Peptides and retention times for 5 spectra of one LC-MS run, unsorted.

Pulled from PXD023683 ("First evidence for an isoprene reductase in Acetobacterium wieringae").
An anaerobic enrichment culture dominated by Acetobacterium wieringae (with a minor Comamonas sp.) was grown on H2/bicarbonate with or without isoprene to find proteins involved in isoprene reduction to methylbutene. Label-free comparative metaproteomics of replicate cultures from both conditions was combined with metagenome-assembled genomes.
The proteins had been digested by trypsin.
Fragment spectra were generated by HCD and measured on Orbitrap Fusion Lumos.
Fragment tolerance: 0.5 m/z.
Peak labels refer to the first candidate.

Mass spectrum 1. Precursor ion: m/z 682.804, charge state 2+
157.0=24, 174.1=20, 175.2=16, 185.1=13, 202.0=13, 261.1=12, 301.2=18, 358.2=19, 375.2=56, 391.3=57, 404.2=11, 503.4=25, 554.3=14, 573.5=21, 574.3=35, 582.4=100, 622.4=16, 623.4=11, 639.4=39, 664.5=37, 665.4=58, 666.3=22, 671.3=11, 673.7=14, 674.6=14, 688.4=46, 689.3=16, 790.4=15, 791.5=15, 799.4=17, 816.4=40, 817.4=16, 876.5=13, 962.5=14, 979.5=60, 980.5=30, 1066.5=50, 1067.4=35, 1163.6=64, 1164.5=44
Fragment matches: a2 174.1, y1 175.2, b2-NH3 185.1, b2 202.0, y2-NH3 261.1, a4 or y3-NH3 358.2, y3 375.2, y4 503.4, y10-H2O^2 573.5, y5 574.3, y10^2 582.4, y6-NH3 671.3, precursor-H2O^2 673.7, y6 688.4, y6+i 689.3, b7 791.5, y7-NH3 799.4, y7 816.4, y7+i 817.4, y8-NH3 or a9 962.5, y8 979.5, y8+i 980.5, y9 1066.5, y9+i 1067.4, y10 1163.6, y10+i 1164.5
Best hit: NSPSYQNAQPCR [0.99]
Retention time: 23.9 min

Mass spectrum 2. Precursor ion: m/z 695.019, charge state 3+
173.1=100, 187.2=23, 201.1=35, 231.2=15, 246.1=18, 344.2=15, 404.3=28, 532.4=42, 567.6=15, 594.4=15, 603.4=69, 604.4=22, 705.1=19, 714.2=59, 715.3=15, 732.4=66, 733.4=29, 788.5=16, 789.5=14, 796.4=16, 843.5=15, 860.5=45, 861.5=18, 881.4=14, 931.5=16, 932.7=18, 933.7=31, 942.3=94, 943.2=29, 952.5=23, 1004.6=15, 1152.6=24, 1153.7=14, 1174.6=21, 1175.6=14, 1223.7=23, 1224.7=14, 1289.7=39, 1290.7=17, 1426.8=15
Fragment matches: a2 173.1, b2 201.1, y2 246.1, y4 404.3, y5 532.4, y6 603.4, y6+i 604.4, y14^2 714.2, y7 732.4, y7+i 733.4, y8-NH3 843.5, y8 860.5, y8+i 861.5, y9 931.5, y18^2 942.3, b9 952.5, b11 1152.6, b11+i 1153.7, b12 1223.7, b12+i 1224.7, y13 1289.7, y13+i 1290.7, y14 1426.8
Best hit: TVTEIIHGTEAAQEAQSAAR [0.99]
Retention time: 29.8 min

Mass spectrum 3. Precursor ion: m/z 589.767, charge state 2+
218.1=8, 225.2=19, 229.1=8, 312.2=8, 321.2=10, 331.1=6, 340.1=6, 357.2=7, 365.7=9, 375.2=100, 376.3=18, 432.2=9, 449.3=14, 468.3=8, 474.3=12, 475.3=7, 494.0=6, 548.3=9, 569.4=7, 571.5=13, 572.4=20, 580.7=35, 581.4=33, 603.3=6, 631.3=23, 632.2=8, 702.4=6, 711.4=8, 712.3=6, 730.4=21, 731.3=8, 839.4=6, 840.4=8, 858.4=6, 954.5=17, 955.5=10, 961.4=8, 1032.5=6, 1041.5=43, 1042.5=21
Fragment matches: y2 218.1, b2 225.2, a3 312.2, y3 321.2, b3 340.1, b6^2 365.7, y4-NH3 432.2, y4 449.3, b4 468.3, y5 548.3, precursor-H2O^2 580.7, a5 603.3, b5 631.3, b5+i 632.2, a6 702.4, y6 711.4, b6 730.4, b6+i 731.3, y7 839.4, b7-H2O 840.4, b7 858.4, y8 954.5, y8+i 955.5, b8 961.4, b9 1032.5, y9 1041.5, y9+i 1042.5
Best hit: HSDQYVQCAK [0.99]
Retention time: 22.5 min

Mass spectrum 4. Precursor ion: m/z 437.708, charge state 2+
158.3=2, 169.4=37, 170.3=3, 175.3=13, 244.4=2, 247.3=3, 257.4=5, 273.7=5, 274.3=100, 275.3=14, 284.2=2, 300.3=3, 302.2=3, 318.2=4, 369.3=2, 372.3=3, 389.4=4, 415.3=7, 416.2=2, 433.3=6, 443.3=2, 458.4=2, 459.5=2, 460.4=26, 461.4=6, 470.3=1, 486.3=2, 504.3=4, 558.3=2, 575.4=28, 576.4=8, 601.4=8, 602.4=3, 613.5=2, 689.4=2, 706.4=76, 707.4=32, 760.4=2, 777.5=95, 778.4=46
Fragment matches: b2 169.4, y1 175.3, y2 274.3, b3 300.3, y3-NH3 372.3, y3 389.4, b4 415.3, b4+i 416.2, a5 458.4, y4 460.4, y4+i 461.4, b5 486.3, y5-NH3 558.3, y5 575.4, y5+i 576.4, b6 601.4, b6+i 602.4, y6 706.4, y6+i 707.4, y7-NH3 760.4, y7 777.5, y7+i 778.4
Best hit: PAMDADVR [0.99]
Retention time: 30.5 min

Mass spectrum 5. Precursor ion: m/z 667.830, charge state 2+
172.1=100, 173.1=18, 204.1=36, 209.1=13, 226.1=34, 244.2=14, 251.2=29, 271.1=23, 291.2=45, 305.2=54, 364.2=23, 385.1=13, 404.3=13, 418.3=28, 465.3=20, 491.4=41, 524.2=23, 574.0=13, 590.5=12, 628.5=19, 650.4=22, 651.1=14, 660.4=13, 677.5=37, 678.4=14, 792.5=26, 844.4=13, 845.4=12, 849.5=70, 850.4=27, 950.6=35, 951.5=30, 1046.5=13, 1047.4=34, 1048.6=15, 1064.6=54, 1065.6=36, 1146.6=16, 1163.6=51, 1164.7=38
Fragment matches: b1 172.1, y2 204.1, b2 271.1, y3 291.2, b3 385.1, y4 404.3, y5 491.4, y6 590.5, y7-NH3 660.4, y7 677.5, y7+i 678.4, y8 792.5, b8 844.4, y9 849.5, y9+i 850.4, y10 950.6, y11-H2O 1046.5, y11 1064.6, y11+i 1065.6, y12-NH3 1146.6, y12 1163.6, y12+i 1164.7
Best hit: [+43.0058]-QVNTGDSVSLSGK [0.90]
Retention time: 28.4 min